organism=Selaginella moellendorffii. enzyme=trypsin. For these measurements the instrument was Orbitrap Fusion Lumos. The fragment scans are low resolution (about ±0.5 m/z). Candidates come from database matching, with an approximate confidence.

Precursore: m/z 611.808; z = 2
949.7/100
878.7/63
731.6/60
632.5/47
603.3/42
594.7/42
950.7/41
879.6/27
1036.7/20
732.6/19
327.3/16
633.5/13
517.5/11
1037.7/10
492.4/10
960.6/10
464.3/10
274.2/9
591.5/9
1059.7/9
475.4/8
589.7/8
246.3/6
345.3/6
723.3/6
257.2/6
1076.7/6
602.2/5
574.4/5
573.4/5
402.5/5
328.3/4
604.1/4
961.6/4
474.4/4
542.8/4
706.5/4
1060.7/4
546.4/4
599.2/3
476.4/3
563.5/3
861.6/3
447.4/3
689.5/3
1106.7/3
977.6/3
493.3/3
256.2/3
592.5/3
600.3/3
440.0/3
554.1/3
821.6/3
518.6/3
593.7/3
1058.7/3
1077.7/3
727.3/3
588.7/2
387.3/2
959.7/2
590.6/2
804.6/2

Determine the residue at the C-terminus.
It is lysine (K).

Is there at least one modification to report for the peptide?
None.

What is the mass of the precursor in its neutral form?
1221.601 Da, from (m/z − 1.00728) × 2.

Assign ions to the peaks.
402.5 -> y4, 517.5 -> y5 +D, 632.5 -> y6 +D, 731.6 -> y7 +V, 878.7 -> y8 +F, 949.7 -> y9 +A, 1036.7 -> y10 +S, 274.2 -> b2 +WS, 345.3 -> b3 +A, 492.4 -> b4 +F, 591.5 -> b5 +V, 706.5 -> b6 +D, 821.6 -> b7 +D, 977.6 -> b9 +GV, 1076.7 -> b10 +V, 327.3 -> b3-H2O, 474.4 -> b4-H2O, 573.4 -> b5-H2O, 1058.7 -> b10-H2O, 1059.7 -> b10-NH3, 464.3 -> a4, 603.3 -> precursor-H2O++, 493.3 -> b4 M+1, 518.6 -> y5 M+1, 592.5 -> b5 M+1, 633.5 -> y6 M+1, 732.6 -> y7 M+1, 879.6 -> y8 M+1, 950.7 -> y9 M+1, 1037.7 -> y10 M+1, 1060.7 -> b10-NH3 M+1, 1077.7 -> b10 M+1

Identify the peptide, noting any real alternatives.
WSAFVDDGVVK
Match confidence: confident

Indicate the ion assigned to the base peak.
mz=949.7; ion=y9; description=the last 9 residues (AFVDDGVVK), charge 1+